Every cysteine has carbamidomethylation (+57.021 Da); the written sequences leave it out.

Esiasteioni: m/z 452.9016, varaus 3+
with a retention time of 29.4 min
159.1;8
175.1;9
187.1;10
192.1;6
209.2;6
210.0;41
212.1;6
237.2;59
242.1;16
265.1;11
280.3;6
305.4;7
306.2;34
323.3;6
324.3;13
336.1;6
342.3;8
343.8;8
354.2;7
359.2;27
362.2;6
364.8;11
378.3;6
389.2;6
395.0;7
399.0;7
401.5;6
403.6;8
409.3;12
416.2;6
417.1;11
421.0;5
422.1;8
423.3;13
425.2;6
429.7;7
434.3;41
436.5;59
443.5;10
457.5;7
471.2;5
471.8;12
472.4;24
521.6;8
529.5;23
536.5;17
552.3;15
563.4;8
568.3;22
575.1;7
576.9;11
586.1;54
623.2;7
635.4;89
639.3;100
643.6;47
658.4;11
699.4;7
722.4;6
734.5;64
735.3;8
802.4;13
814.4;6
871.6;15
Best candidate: ADLDAHVYLPSR
Certainty: very high, 99%
Competing matches: none in contention
PTMs: none
Calculated mass: 1355.6834 Da
Mass error: -0.3 ppm
Intensity explained: 48%
Bonds covered: 10 of 11
Neutral mass: 1355.683 Da
Residues the ladder does not order: P10-S11
Peak labels: a2 = 159.1, y1 = 175.1, b2 = 187.1, y3-NH3 = 342.3, y3 = 359.2, b8-H2O^2+ = 434.3, y7^2+ = 436.5, b8^2+ = 443.5, y8^2+ = 471.8, y4 = 472.4, y9^2+ = 529.5, y10-H2O^2+ = 576.9, y10^2+ = 586.1, b6 = 623.2, y5 = 635.4, y11^2+ = 643.6, b7 = 722.4, y6 = 734.5, y6 isotope = 735.3, y7 = 871.6

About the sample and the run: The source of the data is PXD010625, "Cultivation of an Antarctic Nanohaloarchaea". Cell pellet bead-beaten in RIPA buffer; proteins separated on 3-8% Tris-acetate gel, silver-stained, sliced by size range, reduced, alkylated, trypsin-digested in gel; nanoLC-MS/MS on Orbitrap Fusion Lumos. Sample conditions: run type: fraction series; organism: Candidatus Nanohaloarchaeum antarcticus with Halorubrum lacusprofundi (enrichment co-culture); material: cells (whole cell protein extract); extract: SDS-PAGE gel slice, in-gel trypsin digest; fraction: gel slice above 315 kDa. For digestion, trypsin was used. Spectra were acquired on Orbitrap Fusion Lumos. Fragments were measured at unit resolution, so match them within 0.5 m/z.